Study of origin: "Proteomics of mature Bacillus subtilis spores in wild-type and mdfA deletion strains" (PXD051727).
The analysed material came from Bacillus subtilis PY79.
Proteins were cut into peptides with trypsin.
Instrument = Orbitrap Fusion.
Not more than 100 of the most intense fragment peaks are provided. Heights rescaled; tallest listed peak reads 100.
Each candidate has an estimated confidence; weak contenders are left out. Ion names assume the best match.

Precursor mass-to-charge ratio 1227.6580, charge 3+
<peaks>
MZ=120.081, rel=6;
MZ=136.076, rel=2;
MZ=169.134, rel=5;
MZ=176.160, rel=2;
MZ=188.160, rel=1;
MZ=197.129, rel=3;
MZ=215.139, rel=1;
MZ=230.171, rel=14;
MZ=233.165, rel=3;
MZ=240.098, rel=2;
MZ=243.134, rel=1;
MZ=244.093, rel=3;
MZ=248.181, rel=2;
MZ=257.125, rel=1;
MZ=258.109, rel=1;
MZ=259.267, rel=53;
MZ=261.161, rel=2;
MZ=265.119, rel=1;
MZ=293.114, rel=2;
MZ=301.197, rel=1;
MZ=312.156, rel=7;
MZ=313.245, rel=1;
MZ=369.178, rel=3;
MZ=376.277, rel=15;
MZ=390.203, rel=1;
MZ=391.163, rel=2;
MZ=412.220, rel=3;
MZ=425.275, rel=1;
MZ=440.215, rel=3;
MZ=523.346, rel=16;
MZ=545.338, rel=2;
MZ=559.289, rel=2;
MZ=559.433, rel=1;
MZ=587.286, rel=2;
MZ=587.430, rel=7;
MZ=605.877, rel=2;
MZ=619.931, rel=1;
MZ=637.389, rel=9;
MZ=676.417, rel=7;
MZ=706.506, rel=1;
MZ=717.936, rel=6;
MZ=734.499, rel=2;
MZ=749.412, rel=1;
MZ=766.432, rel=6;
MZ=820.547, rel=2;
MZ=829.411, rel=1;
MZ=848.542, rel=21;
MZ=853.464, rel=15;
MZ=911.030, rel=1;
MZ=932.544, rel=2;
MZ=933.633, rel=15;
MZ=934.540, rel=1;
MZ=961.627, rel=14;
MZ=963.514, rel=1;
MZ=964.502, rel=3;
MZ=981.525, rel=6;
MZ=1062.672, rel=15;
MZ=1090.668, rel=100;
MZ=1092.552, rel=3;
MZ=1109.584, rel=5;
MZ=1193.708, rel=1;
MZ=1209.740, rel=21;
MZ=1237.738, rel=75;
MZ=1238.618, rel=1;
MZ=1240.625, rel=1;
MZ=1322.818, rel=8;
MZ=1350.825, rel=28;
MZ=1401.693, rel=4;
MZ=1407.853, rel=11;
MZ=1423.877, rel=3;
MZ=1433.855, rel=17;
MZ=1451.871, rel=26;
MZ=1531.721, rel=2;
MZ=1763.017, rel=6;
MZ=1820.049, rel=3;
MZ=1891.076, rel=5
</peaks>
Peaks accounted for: 120.081 = F immonium, 136.076 = Y immonium, 169.134 = internal PV-CO, 197.129 = internal PV, 215.139 = internal IT, 230.171 = intact tag, 233.165 = internal FI-CO, 240.098 = internal EQ-H2O, 243.134 = internal IE, 244.093 = internal EN, 257.125 = internal QQ, 258.109 = internal EQ, 261.161 = internal FI, 265.119 = internal EY-CO, 293.114 = internal EY, 312.156 = internal PVD, 369.178 = internal PVDG, 376.277 = y(1), 390.203 = internal IEF, 391.163 = internal ENF, 440.215 = internal PVDGA, 523.346 = y(2), 559.433 = a(1), 587.286 = internal PVDGAF, 587.430 = b(1), 637.389 = y(3), 706.506 = a(2), 734.499 = b(2), 749.412 = y(4)-NH3, 766.432 = y(4), 820.547 = a(3), 848.542 = b(3), 853.464 = y(5), 933.633 = a(4), 961.627 = b(4), 963.514 = y(6)-H2O, 964.502 = y(6)-NH3, 981.525 = y(6), 1062.672 = a(5), 1090.668 = b(5), 1092.552 = y(7)-NH3, 1109.584 = y(7), 1209.740 = a(6), 1237.738 = b(6), 1238.618 = y(8), 1350.825 = b(7), 1401.693 = y(9), 1423.877 = a(8), 1433.855 = b(8)-H2O, 1451.871 = b(8), 1763.017 = b(11), 1820.049 = b(12), 1891.076 = b(13)
Potential peptides:
  [+229.1629]-K[+229.1629]FNIEFITPVDGAFLEYEQQSENFK[+229.1629]: 0.99
Elemental formula: C163[13C]12H261N34[15N]3O49; Monoisotopic mass: 3679.9383 Da; Mass error: +3.8 ppm; Matched intensity: 82%; Bonds covered: 20 of 24; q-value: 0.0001; Source protein: DNA-directed RNA polymerase subunit epsilon (rpoY, O31718); Location: 41-65; Protein's organism: Bacillus subtilis; Precursor neutral mass: 3679.952 Da